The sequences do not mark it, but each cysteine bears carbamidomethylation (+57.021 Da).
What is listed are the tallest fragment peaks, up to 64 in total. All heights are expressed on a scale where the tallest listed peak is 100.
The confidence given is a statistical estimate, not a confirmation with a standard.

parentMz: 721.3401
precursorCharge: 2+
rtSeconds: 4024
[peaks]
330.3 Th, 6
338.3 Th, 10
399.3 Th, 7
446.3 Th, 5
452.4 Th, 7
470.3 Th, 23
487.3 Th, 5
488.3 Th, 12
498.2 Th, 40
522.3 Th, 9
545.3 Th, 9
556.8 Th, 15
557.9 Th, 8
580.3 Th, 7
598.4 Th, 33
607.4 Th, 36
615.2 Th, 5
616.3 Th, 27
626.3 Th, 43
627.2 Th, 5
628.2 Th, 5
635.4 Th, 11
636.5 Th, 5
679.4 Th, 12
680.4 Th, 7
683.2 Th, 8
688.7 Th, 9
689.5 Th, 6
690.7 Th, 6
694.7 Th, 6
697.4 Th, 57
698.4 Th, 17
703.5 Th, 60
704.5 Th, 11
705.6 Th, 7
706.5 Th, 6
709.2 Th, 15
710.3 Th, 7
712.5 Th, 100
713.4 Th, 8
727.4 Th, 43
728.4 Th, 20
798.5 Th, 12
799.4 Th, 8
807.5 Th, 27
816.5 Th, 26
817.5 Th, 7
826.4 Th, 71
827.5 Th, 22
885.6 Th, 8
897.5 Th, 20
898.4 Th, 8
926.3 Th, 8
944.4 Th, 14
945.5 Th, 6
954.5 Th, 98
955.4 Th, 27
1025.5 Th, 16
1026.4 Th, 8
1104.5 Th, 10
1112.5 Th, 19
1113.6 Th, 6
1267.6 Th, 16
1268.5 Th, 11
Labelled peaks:
330.3,b3
338.3,y2
399.3,b4-H2O
470.3,b5-H2O
488.3,b5
498.2,y3
545.3,b6
556.8,y10 2+
598.4,b7-H2O or y11-H2O 2+
607.4,y11 2+
616.3,b7
626.3,y4
627.2,y4 isotope
697.4,b8-H2O
698.4,b8-H2O isotope
712.5,p-H2O 2+
727.4,y5
728.4,y5 isotope
798.5,b9-H2O
799.4,b9-H2O isotope
816.5,b9
817.5,b9 isotope
826.4,y6
827.5,y6 isotope
897.5,y7
898.4,y7 isotope
944.4,b10
945.5,b10 isotope
954.5,y8
955.4,y8 isotope
1025.5,y9
1026.4,y9 isotope
1104.5,b11
1112.5,y10
1113.6,y10 isotope
1267.6,b12
1268.5,b12 isotope
Leading candidate: DLTSAGAVTQCYR
Posterior probability: 99%
Monoisotopic mass: 1440.6667 Da; Backbone bonds with an ion: 11 of 12; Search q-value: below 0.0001

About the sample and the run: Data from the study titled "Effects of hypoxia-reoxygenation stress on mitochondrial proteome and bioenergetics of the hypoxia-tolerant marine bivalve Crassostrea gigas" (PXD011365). This sample is of Magallana gigas origin. The sample was digested using trypsin. Fragmentation used: CID. Low-resolution MS/MS; allow 0.5 m/z on fragment masses.